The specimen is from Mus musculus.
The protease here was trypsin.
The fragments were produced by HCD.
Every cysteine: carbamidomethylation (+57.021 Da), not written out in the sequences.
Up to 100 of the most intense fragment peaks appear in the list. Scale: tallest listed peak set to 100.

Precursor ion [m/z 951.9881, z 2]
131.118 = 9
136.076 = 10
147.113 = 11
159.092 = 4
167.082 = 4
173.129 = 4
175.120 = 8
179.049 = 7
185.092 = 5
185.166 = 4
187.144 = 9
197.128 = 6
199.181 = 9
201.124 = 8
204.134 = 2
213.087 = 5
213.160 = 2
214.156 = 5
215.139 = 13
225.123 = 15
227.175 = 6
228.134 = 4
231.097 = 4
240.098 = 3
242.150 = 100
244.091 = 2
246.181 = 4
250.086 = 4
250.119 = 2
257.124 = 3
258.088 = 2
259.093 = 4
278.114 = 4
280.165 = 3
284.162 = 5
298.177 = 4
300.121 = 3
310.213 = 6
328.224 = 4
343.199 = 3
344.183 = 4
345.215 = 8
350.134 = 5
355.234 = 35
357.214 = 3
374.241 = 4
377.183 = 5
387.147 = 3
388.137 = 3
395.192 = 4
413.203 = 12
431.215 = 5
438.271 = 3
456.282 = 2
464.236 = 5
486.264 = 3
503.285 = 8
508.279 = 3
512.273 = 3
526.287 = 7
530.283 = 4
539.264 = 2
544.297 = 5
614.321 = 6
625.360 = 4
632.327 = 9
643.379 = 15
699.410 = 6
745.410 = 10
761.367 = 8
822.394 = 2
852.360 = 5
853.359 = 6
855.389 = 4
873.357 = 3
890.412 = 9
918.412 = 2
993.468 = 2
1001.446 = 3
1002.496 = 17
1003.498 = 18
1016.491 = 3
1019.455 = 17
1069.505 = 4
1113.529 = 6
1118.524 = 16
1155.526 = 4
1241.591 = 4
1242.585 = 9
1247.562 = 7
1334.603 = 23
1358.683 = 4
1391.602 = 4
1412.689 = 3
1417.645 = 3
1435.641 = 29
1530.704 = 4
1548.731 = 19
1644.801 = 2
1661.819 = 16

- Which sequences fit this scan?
  IQILTSEVEEEEQEVK (probable)

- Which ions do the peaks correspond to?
  242.150 -> b2; 355.234 -> b3; 1435.641 -> y12; 1334.603 -> y11; 1548.731 -> y13; 1019.455 -> y8; 1661.819 -> y14; 1118.524 -> y9; 225.123 -> b2-NH3; 215.139 -> internal LT; 147.113 -> y1; 890.412 -> y7; 199.181 -> internal IL-CO; 187.144 -> internal LT-CO; 632.327 -> y5; 761.367 -> y6; 503.285 -> y4; 1247.562 -> y10; 227.175 -> internal IL; 310.213 -> internal ILT-H2O; 614.321 -> y5-H2O; 197.128 -> internal LT-H2O; 431.215 -> internal LTSE; 214.156 -> a2; 231.097 -> internal EE-CO; 246.181 -> y2; 328.224 -> internal ILT; 259.093 -> internal EE; 1001.446 -> y8-H2O; 388.137 -> internal EEE; 1417.645 -> y12-H2O; 357.214 -> y3-H2O; 1644.801 -> y14-NH3; 456.282 -> internal QILT

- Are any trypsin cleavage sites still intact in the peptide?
  The peptide contains none.

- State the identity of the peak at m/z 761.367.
  You are looking at y6 at m/z 761.367, which corresponds to the last 6 residues (EEQEVK), charge 1+.